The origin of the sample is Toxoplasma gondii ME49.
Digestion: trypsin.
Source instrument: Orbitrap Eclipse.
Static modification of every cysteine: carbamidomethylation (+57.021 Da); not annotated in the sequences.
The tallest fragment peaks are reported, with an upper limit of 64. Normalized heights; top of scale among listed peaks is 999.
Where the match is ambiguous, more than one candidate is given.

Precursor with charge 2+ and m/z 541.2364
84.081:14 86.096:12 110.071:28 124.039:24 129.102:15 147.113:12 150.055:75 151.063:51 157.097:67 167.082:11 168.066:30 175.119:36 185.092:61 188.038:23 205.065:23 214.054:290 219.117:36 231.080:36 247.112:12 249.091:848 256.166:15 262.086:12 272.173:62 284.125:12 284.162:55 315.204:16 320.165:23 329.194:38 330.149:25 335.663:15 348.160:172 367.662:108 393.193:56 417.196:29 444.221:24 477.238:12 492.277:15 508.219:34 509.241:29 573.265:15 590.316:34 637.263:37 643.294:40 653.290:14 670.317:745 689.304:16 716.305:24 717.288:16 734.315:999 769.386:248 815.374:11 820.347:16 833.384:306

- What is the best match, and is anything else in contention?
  {"TM(ox)VPEDAM(ox)R": 0.99}

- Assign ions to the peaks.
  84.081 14 unassigned
86.096 12 unassigned
110.071 28 unassigned
124.039 24 unassigned
129.102 15 unassigned
147.113 12 unassigned
150.055 75 unassigned
151.063 51 unassigned
157.097 67 unassigned
167.082 11 unassigned
168.066 30 unassigned
175.119 36 y1
185.092 61 b2-CH4SO
188.038 23 unassigned
205.065 23 unassigned
214.054 290 unassigned
219.117 36 internal-M(ox)V-CO
231.080 36 b2-H2O
247.112 12 internal-M(ox)V
249.091 848 b2
256.166 15 unassigned
262.086 12 unassigned
272.173 62 unassigned
284.125 12 unassigned
284.162 55 b3-CH4SO
315.204 16 unassigned
320.165 23 a3
329.194 38 y3-CH4SO
330.149 25 b3-H2O
335.663 15 y6-CH4SO++
348.160 172 b3
367.662 108 y6++
393.193 56 y3
417.196 29 y7++
444.221 24 y4-CH4SO
477.238 12 unassigned
492.277 15 unassigned
508.219 34 y4
509.241 29 prec-CH4SO++
573.265 15 y5-CH4SO
590.316 34 unassigned
637.263 37 y5
643.294 40 unassigned
653.290 14 unassigned
670.317 745 y6-CH4SO
689.304 16 unassigned
716.305 24 y6-H2O
717.288 16 y6-NH3
734.315 999 y6
769.386 248 y7-CH4SO
815.374 11 y7-H2O
820.347 16 unassigned
833.384 306 y7